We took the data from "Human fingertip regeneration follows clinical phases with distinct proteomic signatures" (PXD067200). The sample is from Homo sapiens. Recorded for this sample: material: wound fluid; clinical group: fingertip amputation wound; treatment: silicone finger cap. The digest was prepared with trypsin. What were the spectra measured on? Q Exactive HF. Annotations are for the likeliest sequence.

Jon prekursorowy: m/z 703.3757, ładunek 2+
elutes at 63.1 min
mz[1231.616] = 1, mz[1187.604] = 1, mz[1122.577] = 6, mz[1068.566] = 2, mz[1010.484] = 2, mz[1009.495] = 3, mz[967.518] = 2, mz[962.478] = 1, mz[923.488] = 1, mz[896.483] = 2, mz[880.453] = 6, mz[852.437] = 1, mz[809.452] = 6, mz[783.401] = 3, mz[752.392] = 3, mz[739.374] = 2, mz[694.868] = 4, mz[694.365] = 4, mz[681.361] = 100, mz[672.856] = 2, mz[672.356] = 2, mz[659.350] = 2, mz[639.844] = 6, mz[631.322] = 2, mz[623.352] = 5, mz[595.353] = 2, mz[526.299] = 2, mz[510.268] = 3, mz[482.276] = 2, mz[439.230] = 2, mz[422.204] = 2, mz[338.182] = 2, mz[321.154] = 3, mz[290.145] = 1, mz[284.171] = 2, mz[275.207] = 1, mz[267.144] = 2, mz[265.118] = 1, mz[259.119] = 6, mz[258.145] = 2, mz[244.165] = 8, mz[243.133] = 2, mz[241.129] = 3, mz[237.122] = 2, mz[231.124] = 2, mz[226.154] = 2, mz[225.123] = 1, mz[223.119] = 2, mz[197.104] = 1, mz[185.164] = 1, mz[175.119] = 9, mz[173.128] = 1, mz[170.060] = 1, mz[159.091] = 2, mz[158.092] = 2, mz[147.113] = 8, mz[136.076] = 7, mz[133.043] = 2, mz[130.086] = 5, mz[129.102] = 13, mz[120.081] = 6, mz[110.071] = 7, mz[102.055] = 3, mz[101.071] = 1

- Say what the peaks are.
  175.119: y1 | 338.182: y2 | 439.230: y3 | 510.268: y4 | 623.352: y5 | 752.392: y6 | 880.453: y7 | 1009.495: y8 | 1122.577: y9 | 639.844: y10++ | 284.171: b2 | 526.299: b4 | 783.401: b6 | 896.483: b7 | 967.518: b8 | 1068.566: b9 | 158.092: y1-NH3 | 321.154: y2-NH3 | 422.204: y3-NH3 | 267.144: b2-NH3 | 694.365: parent-H2O++ | 694.868: parent-NH3++ | 101.071: immonium Q | 102.055: immonium E | 136.076: immonium Y

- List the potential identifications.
  [+26.0157]-TRLEQEIATYR - probable, 85%